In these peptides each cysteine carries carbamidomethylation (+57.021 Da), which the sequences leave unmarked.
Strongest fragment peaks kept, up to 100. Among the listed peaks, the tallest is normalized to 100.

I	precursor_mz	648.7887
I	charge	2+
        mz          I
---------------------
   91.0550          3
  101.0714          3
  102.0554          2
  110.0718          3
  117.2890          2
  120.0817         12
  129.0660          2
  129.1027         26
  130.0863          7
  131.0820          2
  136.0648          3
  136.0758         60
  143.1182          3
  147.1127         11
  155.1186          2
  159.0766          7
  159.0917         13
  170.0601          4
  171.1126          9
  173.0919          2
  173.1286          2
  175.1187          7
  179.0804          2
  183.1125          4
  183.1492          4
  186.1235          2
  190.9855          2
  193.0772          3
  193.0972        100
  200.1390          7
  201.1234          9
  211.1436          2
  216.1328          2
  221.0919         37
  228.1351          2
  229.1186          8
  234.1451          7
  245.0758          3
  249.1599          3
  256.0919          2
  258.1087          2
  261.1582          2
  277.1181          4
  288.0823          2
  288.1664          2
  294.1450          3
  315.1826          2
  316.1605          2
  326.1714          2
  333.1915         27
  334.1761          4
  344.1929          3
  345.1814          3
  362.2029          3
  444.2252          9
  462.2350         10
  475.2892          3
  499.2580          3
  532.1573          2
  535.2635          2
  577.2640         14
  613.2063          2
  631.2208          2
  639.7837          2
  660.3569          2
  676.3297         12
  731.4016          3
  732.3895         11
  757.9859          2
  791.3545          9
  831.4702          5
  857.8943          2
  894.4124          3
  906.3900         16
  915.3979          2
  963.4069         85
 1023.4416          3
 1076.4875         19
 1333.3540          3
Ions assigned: Imm-E 102.06, y1-H2O 129.10, y1-NH3 130.09, Imm-Y 136.08, int LG-CO 143.12, y1 147.11, Imm-W 159.09, int LG 171.11, a2 193.10, b2 221.09, int DE 245.08, int GDD 288.08, y2-H2O 315.18, y2 333.19, b3 334.18, y3-H2O 444.23, y3 462.24, y4 577.26, prec-H2O++ 639.78, y5 676.33, y6 791.35, y7 906.39, y8 963.41, y9 1076.49
Proposed peptides:
- GYLGDDVDEWK (confidence 99%)
Modified residues: none; Molecular formula: C58H81N13O21; Theoretical neutral mass: 1295.5670 Da; Bond coverage: 9 of 10; Measured neutral mass: 1295.563 Da

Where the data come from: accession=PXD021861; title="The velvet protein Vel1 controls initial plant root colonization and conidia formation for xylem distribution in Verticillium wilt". The specimen is from Verticillium dahliae JR2. Enzyme: trypsin. Data acquired on Q Exactive HF. Where isotope peaks gave a fragment's charge, it was converted to its singly charged m/z.